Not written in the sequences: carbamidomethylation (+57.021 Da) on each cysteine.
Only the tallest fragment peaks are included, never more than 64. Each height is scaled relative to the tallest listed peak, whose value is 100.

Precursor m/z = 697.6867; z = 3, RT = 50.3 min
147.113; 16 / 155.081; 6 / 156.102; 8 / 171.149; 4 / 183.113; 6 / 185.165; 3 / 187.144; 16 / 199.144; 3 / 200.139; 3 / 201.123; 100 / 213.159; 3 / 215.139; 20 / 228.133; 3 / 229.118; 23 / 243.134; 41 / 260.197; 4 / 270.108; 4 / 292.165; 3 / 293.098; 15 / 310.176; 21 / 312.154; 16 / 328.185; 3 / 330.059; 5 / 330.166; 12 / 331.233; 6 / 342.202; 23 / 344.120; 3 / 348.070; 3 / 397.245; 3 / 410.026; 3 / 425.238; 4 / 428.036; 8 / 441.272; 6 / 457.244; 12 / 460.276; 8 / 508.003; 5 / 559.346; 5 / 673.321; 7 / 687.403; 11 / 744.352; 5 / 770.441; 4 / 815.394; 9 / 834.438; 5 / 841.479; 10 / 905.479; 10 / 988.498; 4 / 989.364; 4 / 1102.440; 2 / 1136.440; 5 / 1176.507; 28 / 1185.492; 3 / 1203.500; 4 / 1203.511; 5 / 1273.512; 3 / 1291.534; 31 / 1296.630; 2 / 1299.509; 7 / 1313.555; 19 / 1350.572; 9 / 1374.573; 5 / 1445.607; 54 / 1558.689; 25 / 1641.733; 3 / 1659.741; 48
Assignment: IEVVIANNDAM(ox)AM(ox)GAVEALK
Confidence in the match: very high, 99%
Mods: oxidation on M11 and oxidation on M13
Chemical formula: C88H151N23O31S2
Calculated monoisotopic mass: 2090.0388 Da
Error: -0.2 ppm
Assignments: y1 = 147.113, a2 = 215.139, int. GAV = 228.133, b2 = 243.134, y2 = 260.197, int. EVV-H2O = 310.176, int. EVV = 328.185, y3 = 331.233, b3 = 342.202, int. NND = 344.120, b4 = 441.272, y4 = 460.276, y5 = 559.346, y7 = 687.403, y8-CH4SO = 770.441, y8 = 834.438, y9-CH4SO = 841.479, y9 = 905.479

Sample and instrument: Proteolytic enzyme: trypsin.